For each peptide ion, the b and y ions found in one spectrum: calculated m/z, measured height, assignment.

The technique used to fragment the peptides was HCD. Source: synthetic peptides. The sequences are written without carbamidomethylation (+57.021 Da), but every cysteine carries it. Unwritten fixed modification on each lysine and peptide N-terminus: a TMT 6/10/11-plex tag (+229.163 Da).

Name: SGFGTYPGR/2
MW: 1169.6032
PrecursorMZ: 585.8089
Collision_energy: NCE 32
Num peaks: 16
175.119 59 y1
232.140 2 y2
317.202 22 b1
329.193 38 y3
374.224 13 b2
492.257 12 y4
521.292 18 b3
578.314 15 b4
593.304 5 y5
650.326 19 y6
679.361 69 b5
797.394 9 y7
842.425 100 b6
854.416 29 y8
939.477 1 b7
996.499 28 b8

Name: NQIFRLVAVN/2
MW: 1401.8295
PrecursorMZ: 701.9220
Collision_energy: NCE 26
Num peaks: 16
133.061 6 y1
232.129 5 y2
303.166 2 y3
344.213 6 b1
444.766 3 b5^2
472.272 3 b2
501.308 2 b6^2
550.843 17 b7^2
585.356 4 b3
586.361 33 b8^2
635.895 100 b9^2
818.488 3 y7
931.572 3 y8
1059.631 2 y9
1100.678 4 b7
1171.715 4 b8

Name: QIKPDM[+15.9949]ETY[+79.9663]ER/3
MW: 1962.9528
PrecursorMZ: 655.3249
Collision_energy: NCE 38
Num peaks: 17
175.119 46 y1
304.162 3 y2
358.229 33 b1
414.789 49 b3^2
463.315 2 b4^2
471.313 13 b2
520.829 100 b5^2
547.191 7 y3
594.347 2 b6^2
648.239 11 y4
658.868 3 b7^2
777.281 1 y5
803.873 1 y10^2
828.571 2 b3
895.428 3 b10^2
924.317 4 y6
1136.397 3 y8

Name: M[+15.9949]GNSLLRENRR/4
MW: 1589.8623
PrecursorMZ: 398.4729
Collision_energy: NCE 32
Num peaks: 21
175.119 47 y1
223.135 100 y3^2
287.656 3 y4^2
319.530 7 y7^3
348.540 9 y8^3
365.707 5 y5^2
377.206 9 b1
386.555 6 y9^3
405.562 39 y10^3
422.249 29 y6^2
434.227 6 b2
445.263 3 y3
478.791 11 y7^2
509.289 4 b7^2
522.307 16 y8^2
548.270 6 b3
573.811 3 b8^2
574.306 4 y4
579.329 4 y9^2
607.839 20 y10^2
635.302 5 b4

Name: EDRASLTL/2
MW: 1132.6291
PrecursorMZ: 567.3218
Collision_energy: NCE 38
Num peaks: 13
132.102 31 y1
233.150 100 y2
351.193 14 b4^2
359.213 32 b1
394.709 51 b5^2
451.251 40 b6^2
474.240 71 b2
501.775 82 b7^2
630.341 6 b3
660.404 54 y6
775.431 38 y7
788.410 10 b5
901.494 11 b6

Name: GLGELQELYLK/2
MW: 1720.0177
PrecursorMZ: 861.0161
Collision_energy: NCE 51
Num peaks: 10
287.192 93 b1
376.276 26 y1
400.276 40 b2
457.297 51 b3
489.360 10 y2
586.340 100 b4
652.423 3 y3
699.424 22 b5
827.482 19 b6
956.525 7 b7